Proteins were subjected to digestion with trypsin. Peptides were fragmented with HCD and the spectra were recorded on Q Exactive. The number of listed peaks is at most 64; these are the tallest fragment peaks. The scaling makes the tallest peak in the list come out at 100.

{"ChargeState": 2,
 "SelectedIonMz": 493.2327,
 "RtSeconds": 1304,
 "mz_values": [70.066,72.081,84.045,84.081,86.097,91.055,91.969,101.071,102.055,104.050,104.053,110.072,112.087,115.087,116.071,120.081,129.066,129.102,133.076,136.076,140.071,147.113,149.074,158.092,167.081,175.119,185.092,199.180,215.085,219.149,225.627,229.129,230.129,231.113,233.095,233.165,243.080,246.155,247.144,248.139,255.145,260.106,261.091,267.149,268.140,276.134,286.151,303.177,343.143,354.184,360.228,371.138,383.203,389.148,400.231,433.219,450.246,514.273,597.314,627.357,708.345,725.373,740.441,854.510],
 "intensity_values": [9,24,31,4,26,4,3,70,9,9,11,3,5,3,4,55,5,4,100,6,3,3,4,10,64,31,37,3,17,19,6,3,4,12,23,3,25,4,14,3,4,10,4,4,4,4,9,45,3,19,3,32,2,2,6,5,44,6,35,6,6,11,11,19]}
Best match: EMQFFGAR (confident)
Modifications: none; Elemental formula: C44H64N12O12S; Theoretical neutral mass: 984.4487 Da; Error: +2.1 ppm; Explained intensity: 50%; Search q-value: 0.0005
Labelled peaks: 175.119 y1 +R | 246.155 y2 +A | 303.177 y3 +G | 450.246 y4 +F | 225.627 y4^2 | 597.314 y5 +F | 725.373 y6 +Q | 261.091 b2 +EM | 389.148 b3 +Q | 158.092 y1-NH3 | 229.129 y2-NH3 | 286.151 y3-NH3 | 433.219 y4-NH3 | 708.345 y6-NH3 | 243.080 b2-H2O | 371.138 b3-H2O | 102.055 a1 | 233.095 a2 | 276.134 internal FGA | 84.045 immonium E-H2O | 101.071 immonium Q | 104.053 immonium M | 112.087 immonium R-NH3 | 120.081 immonium F